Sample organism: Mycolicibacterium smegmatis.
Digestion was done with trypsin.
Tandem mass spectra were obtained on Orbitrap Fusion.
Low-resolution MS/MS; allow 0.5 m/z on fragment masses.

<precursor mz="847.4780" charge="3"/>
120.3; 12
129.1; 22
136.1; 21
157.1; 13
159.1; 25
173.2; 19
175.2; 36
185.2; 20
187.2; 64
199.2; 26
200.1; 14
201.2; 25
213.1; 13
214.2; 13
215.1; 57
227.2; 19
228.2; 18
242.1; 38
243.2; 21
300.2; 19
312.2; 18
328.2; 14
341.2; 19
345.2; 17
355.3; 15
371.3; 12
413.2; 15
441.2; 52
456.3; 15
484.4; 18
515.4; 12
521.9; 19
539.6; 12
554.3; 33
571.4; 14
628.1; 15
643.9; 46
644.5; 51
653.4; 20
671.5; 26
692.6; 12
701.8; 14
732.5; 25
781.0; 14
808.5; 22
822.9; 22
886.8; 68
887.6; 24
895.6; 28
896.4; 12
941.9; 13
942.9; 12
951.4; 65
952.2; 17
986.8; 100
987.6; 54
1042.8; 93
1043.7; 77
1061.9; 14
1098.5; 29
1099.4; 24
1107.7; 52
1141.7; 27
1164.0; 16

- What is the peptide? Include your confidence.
  TLIQLAEGALEDAHPVRLELPVR
Match confidence: 99%

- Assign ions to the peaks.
  y1-H2O at 157.1; y1 at 175.2; a2 at 187.2; b2 at 215.1; a3 at 300.2; b3 at 328.2; y3 at 371.3; b4 at 456.3; y4 at 484.4; b12^2 at 628.1; y11^2 at 643.9; y12^2 at 701.8; b8-H2O at 808.5; y14^2 at 822.9; y16^2 at 886.8; y17^2 at 951.4; y18^2 at 986.8; y19^2 at 1042.8; y21^2 at 1164.0

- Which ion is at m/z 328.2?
  That peak, m/z 328.2, is b3: the first 3 residues (TLI), charge 1+.

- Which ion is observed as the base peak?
  That peak, m/z 986.8, is y18^2: the last 18 residues (AEGALEDAHPVRLELPVR), charge 2+.

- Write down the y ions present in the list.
  y1, y3, y4, y11, y12, y14, y16, y17, y18, y19 and y21.